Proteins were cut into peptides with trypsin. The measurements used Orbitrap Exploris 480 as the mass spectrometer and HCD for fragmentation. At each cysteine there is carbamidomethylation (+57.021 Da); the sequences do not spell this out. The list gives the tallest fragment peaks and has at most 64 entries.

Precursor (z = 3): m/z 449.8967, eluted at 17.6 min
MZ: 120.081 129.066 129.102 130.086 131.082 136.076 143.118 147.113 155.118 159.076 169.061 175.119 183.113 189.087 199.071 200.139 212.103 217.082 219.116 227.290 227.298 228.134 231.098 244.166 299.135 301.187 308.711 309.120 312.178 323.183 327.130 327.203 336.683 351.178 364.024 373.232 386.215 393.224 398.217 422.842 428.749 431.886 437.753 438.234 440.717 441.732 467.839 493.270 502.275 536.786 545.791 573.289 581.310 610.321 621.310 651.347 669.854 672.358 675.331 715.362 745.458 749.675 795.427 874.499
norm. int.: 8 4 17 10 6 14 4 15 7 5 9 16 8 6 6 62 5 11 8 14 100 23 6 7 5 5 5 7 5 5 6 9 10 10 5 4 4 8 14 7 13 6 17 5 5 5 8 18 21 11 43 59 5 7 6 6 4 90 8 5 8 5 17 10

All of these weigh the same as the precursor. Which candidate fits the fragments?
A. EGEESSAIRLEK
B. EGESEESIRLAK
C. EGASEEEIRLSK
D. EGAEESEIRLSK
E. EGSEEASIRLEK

The answer is C, EGASEEEIRLSK. Matched ions (b and y): 2 for A, 2 for B, 9 for C, 6 for D and 4 for E.

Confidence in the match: very strong
Assignments: 545.791 -> y9++; 502.275 -> y8++; 493.270 -> y8-H2O++; 129.102 -> y1-H2O; 437.753 -> y7++; 147.113 -> y1; 428.749 -> y7-H2O++; 536.786 -> y9-H2O++; 874.499 -> y7; 130.086 -> y1-NH3; 169.061 -> b2-H2O; 745.458 -> y6; 327.130 -> b4-H2O; 581.310 -> y10++; 308.711 -> y5++; 159.076 -> a2; 373.232 -> y6++